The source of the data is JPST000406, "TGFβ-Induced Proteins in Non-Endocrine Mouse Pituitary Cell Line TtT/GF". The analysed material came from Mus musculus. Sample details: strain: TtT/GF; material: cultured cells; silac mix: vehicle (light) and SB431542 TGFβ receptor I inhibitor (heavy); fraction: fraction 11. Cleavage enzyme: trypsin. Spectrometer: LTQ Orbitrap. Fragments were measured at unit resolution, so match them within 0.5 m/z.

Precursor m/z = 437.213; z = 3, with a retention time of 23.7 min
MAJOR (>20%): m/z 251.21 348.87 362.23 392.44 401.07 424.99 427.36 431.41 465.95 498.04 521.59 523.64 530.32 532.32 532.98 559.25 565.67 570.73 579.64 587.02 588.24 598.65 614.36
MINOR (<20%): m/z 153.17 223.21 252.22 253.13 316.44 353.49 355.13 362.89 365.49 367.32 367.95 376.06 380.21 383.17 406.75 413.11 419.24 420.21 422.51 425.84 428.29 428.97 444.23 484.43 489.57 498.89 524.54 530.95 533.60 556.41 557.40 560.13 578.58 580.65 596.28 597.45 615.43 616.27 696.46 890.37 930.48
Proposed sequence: HLEFSHDQYK(+6)
Match probability: 99%
Mods: a heavy SILAC label on K10
Theoretical neutral mass: 1308.6194 Da
Explained intensity: 48%
Backbone bonds with an ion: 9 of 9
Taxon: Mus musculus
Measured neutral mass: 1308.617 Da
Fragment annotation:
153.17 → y1
251.21 → b2
316.44 → y2
348.87 → y5++
362.23 → b3-H2O
367.32 → b6-H2O++
380.21 → b3
383.17 → y6-H2O++
392.44 → y6++
431.41 → prec-H2O+++
444.23 → y3
465.95 → y7++
498.04 → b8++
530.32 → y8++
559.25 → y4
560.13 → y4 isotope
579.64 → b9++
587.02 → y9++
614.36 → b5
615.43 → b5 isotope
696.46 → y5
930.48 → y7